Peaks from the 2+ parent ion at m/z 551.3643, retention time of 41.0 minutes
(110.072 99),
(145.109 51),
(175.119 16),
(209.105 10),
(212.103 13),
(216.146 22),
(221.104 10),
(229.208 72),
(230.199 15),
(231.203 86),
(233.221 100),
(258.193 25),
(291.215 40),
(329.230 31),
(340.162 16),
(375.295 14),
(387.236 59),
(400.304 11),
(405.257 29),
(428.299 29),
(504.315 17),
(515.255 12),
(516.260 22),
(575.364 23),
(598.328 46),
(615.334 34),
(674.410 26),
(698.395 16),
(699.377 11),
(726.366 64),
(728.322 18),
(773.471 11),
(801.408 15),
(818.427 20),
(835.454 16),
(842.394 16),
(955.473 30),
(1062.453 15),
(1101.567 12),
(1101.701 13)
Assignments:
y1 +K[iTRAQ4plex]	291.215
y2 +N	405.257
y4 +AV	575.364
b1 +[iTRAQ4plex]-A	216.146
b2 +L	329.230
b3 +V	428.299
a3	400.304
intact tag	145.109
Putative IDs:
- [iTRAQ4plex]-ALVVAVNK[iTRAQ4plex] - secure
PTMs: an iTRAQ 4-plex tag on the N-terminus and an iTRAQ 4-plex tag on K8 | Calculated mass: 1100.7161 Da | Cleavages seen: 6 of 7 | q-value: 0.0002 | Taxon: Neisseria gonorrhoeae

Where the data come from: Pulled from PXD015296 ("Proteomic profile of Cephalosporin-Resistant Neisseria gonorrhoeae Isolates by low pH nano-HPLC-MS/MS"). Sample from Neisseria gonorrhoeae. Sample conditions: material: cells; medium: GC agar; time: 20 h growth; extract: whole-cell lysate, tryptic peptides; itraq channels: reference strain ATCC 49226 (114) and three cephalosporin-resistant clinical isolates (115, 116, 117). Digestion enzyme: trypsin. These spectra were measured on Q Exactive.